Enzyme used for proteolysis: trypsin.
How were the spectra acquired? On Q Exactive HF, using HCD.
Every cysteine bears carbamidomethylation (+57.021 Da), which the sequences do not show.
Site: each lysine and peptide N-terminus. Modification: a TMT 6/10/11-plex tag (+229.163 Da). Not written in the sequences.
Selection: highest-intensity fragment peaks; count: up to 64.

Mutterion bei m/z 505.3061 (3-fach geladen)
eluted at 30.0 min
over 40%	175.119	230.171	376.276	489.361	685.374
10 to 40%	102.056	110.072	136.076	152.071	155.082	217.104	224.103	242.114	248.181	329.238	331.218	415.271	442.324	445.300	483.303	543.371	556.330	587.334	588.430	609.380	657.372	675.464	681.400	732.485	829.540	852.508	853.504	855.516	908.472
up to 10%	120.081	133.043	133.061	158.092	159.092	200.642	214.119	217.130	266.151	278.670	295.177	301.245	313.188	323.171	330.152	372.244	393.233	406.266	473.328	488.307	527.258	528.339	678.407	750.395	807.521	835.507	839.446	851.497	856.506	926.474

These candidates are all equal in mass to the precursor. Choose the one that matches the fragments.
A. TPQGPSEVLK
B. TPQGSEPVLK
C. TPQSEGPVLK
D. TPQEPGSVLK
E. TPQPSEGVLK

(D)
b and y ions that find a matching peak: 6 for A, 6 for B, 6 for C, 12 for D and 6 for E.

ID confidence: 99%
Peak labels: 102.056 -> E immonium | 155.082 -> int PG | 224.103 -> int PGS-H2O | 230.171 -> cleaved tag | 242.114 -> int PGS | 331.218 -> b1 | 376.276 -> y1 | 406.266 -> y6-H2O++ | 415.271 -> y6++ | 489.361 -> y2 | 528.339 -> a3 | 556.330 -> b3 | 588.430 -> y3 | 675.464 -> y4 | 685.374 -> b4 | 732.485 -> y5 | 829.540 -> y6 | 839.446 -> b6 | 908.472 -> b7-H2O | 926.474 -> b7